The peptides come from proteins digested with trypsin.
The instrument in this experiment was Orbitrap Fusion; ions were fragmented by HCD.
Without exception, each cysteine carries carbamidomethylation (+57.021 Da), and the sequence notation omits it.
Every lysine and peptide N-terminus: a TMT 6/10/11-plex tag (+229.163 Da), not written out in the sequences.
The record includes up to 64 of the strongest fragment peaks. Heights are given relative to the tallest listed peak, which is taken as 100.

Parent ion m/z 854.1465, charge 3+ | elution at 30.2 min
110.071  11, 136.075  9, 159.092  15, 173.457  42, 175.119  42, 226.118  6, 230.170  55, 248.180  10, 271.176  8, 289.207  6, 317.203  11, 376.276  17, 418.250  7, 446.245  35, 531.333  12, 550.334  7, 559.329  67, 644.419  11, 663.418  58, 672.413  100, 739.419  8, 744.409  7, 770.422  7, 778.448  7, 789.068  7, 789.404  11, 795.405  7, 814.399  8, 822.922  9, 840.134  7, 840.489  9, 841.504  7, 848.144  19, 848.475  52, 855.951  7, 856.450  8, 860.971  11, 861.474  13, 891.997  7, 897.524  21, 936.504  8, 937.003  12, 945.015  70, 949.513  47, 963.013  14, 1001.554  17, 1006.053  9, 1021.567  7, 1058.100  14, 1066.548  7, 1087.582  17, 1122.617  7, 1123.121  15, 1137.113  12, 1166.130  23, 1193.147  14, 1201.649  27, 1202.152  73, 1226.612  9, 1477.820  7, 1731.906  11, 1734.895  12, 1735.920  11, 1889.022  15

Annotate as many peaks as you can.
imm. Y = 136.08, imm. W = 159.09, y1 = 175.12, int. PAG = 226.12, whole tag = 230.17, y2-NH3 = 271.18, a1 = 289.21, b1 = 317.20, a2 = 418.25, b2 = 446.25, a3 = 531.33, y4 = 550.33, b3 = 559.33, a4 = 644.42, y5 = 663.42, b4 = 672.41, y10^2+ = 739.42, y6 = 778.45, precursor-H2O^3+ = 848.14, precursor-NH3^3+ = 848.48, y12^2+ = 860.97, y12^2+ isotope = 861.47, b12^2+ = 892.00, b7 = 897.52, y14-NH3^2+ = 936.50, y14-NH3^2+ isotope = 937.00, y14^2+ = 945.02, b13^2+ = 949.51, y15^2+ = 1001.55, b14^2+ = 1006.05, y16^2+ = 1058.10, b15^2+ = 1087.58, y17^2+ = 1122.62, y17^2+ isotope = 1123.12, b16^2+ = 1137.11, y10 = 1477.82, y14 = 1889.02

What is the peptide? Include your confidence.
SELLPAGWNNNKDLYVLR
Match confidence: firm, 99%

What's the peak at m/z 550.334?
Peak m/z 550.334 -> y4: the last 4 residues (YVLR), charge 1+.

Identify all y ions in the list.
y1, y4, y5, y6, y10, y12, y14, y15, y16 and y17.